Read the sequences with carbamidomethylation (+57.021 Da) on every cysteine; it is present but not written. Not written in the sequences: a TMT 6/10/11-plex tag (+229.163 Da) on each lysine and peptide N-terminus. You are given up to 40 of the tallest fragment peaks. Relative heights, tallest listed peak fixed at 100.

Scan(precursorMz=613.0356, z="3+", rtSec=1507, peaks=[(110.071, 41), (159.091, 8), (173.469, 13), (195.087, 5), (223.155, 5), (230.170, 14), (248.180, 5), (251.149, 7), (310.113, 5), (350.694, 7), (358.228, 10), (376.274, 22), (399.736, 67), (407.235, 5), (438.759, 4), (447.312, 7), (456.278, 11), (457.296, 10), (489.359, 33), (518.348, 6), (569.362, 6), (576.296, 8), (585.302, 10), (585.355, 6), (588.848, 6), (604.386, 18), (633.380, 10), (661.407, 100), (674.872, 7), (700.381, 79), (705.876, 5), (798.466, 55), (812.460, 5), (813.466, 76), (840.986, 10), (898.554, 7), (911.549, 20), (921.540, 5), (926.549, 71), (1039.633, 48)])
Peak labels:
376.274 → y1 +K
489.359 → y2 +L
604.386 → y3 +D
661.407 → y4 +G
798.466 → y5 +H
399.736 → y5^2
911.549 → y6 +L
456.278 → y6^2
569.362 → y8^2 +LI
358.228 → b1 +Q
457.296 → b2 +V
585.355 → b3 +Q
700.381 → b4 +D
813.466 → b5 +L
926.549 → b6 +I
1039.633 → b7 +L
588.848 → b8^2 +H
674.872 → b10^2 +GD
898.554 → a6
195.087 → HG internal
223.155 → LH-28 internal
251.149 → LH internal
310.113 → HGD internal
110.071 → imm H
230.170 → whole tag
Rank 1: QVQDLILHGDLK - secure
Matched intensity: 87% | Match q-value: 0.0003 | Protein match: Putative oxysterol-binding protein (CTHT_0014900, G0S1U9) | Residues: 254-265 | Order taken from the database: none

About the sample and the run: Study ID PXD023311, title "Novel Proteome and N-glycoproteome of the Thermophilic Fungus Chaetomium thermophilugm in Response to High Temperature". Source organism: Thermochaetoides thermophila. Conditions of this sample: strain: CGMCC 3.17990; material: mycelium; medium: CCM medium; time: 3 days growth; temperature: 30, 50 and 55 °C mixed in one TMT set; fraction: 6. Proteins were subjected to digestion with trypsin. The spectra come from Q Exactive Plus, and fragmentation was by HCD.